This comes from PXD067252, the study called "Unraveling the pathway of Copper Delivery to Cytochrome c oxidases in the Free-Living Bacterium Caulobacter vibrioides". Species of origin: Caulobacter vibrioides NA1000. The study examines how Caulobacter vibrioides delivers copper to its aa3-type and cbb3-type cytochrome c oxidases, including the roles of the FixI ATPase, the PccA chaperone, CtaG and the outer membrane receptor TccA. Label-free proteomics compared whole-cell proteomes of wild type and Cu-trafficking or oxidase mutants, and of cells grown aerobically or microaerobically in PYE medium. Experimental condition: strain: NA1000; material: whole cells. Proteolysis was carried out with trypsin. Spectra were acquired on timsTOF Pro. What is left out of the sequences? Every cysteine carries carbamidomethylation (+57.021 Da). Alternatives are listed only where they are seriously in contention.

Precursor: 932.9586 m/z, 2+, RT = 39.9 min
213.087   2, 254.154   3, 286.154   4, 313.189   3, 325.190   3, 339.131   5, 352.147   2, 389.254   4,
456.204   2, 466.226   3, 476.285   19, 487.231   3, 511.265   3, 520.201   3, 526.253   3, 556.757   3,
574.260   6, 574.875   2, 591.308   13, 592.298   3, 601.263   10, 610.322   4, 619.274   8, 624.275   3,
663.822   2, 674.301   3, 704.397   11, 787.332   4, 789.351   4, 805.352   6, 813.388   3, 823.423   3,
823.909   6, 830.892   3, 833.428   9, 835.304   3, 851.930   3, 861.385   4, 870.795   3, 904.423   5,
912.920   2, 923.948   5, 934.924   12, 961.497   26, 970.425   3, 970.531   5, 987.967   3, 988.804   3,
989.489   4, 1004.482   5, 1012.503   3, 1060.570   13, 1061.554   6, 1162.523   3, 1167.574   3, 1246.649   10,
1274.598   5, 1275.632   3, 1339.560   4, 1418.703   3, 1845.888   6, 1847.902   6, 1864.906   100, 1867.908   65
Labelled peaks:
- y3 +LTR, 389.25
- y4 +S, 476.29
- y5 +N[+0.9840], 591.31
- y6 +I, 704.40
- y7 +E, 833.43
- y8 +Q, 961.50
- y9 +V, 1060.57
- y10 +W, 1246.65
- b5, 520.20
- b6 +V, 619.27
- b7 +W, 805.35
- b8 +V, 904.42
- b11 +QEI, 1274.60
- b6-H2O, 601.26
- b7-H2O, 787.33
- precursor-H2O^2, 923.95
- precursor, 1864.91
Match: YGPDSVWVQEIN[+0.9840]SLTR
Posterior probability: 0.99
Modifications: deamidation on N12
Theoretical neutral mass: 1863.9003 Da
Precursor error: +1.3 ppm
Matched intensity: 52%
Protein: Autotransporter protein (CCNA_00290, A0A0H3C5K7)
Location: 802-817
Protein's organism: Caulobacter vibrioides